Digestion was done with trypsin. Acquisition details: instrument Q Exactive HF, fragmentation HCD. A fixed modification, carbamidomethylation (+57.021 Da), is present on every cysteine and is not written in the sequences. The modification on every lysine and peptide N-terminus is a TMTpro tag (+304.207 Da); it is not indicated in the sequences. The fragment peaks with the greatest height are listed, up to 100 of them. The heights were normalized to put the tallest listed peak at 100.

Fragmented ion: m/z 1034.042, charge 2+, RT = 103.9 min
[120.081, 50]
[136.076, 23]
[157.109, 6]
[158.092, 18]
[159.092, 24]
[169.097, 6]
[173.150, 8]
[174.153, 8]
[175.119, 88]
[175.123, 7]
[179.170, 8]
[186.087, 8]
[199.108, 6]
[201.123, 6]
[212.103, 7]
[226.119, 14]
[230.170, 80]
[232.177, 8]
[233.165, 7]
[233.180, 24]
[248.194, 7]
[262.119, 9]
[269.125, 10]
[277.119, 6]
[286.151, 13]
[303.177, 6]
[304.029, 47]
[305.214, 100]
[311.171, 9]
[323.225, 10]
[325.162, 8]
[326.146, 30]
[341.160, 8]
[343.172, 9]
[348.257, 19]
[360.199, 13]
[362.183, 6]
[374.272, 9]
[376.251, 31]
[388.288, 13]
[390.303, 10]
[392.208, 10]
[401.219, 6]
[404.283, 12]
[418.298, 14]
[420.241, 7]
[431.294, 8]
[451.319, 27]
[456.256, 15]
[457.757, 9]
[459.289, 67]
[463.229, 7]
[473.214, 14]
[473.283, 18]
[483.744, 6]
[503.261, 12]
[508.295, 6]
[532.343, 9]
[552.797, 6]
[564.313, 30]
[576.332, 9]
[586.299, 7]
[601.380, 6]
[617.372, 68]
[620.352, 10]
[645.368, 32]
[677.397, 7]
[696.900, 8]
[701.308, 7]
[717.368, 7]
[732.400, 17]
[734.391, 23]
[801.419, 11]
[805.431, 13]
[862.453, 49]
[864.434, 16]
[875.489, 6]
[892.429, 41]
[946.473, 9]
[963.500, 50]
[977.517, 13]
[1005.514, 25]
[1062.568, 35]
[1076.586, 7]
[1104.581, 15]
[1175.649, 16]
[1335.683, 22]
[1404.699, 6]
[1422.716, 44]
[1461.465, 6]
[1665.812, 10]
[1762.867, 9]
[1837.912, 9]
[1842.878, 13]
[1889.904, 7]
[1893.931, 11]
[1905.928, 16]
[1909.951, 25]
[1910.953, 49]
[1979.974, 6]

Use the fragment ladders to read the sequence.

A neutral mass of 2066.069 Da follows from the precursor at m/z 1034.042 with charge 2+.

Starting from water plus a proton (19.018), the y series reads from the C-terminus:
y1 175.119: +156.101 = R
y2 303.177: +128.058 = Q
y3 360.199: +57.022 = G
y4 473.283: +113.084 = L/I
y5 620.352: +147.069 = F
y? 734.391: +114.039 = possibly N, or G + G
y? 805.431: +71.040 = A
y? 862.453: +57.022 = G
y? 963.500: +101.047 = T
y? 1062.568: +99.068 = V
y? 1175.649: +113.081 = L/I
y? 1335.683: +160.034 = C(+57.02)
y? 1422.716: +87.033 = S
y? 1665.812: +243.096 = a gap that fits D + Q, or E + N, or G + W (order open)
Last y ion to MH+: 401.26 = P with the terminal +304.21

The b ions, taken from the N-terminus, build up from a proton (1.007):
b2 459.289: +458.282 = a gap that fits G + P, after taking off the terminal +304.21 (order open)
b3 645.368: +186.079 = W
b4 732.400: +87.032 = S
b5 892.429: +160.029 = C(+57.02)
b6 1005.514: +113.085 = L/I
b7 1104.581: +99.067 = V

Across the two ladders, b 459.289 to the complement of y 1665.812: 57.02 = G

Together the steps give PGWSCLVTGA<gap 114.039>FLGQR, with each open stretch written as its mass. Read L as L or I.

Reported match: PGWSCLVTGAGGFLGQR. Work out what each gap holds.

114.039 Da is GG, whose residues add up to 114.043.
Total: 2066.069 Da calculated, 2066.069 Da from the precursor.

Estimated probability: 0.99
Assigned peaks:
immonium F: 120.08
y1-H2O: 157.11
y1-NH3: 158.09
immonium W: 159.09
y1: 175.12
int GQ: 186.09
int VT: 201.12
int GGF: 262.12
y2-NH3: 286.15
y2: 303.18
tag ion: 305.21
y3-NH3: 343.17
y3: 360.20
a1: 374.27
a2: 431.29
y4-NH3: 456.26
b2: 459.29
y4: 473.28
a3: 617.37
y5: 620.35
b3: 645.37
y7-NH3: 717.37
b4: 732.40
y7: 734.39
y8: 805.43
y9: 862.45
a5: 864.43
b5: 892.43
y10-NH3: 946.47
y10: 963.50
a6: 977.52
b6: 1005.51
y11: 1062.57
a7: 1076.59
b7: 1104.58
y12: 1175.65
y13: 1335.68
y14-H2O: 1404.70
y14: 1422.72
y16: 1665.81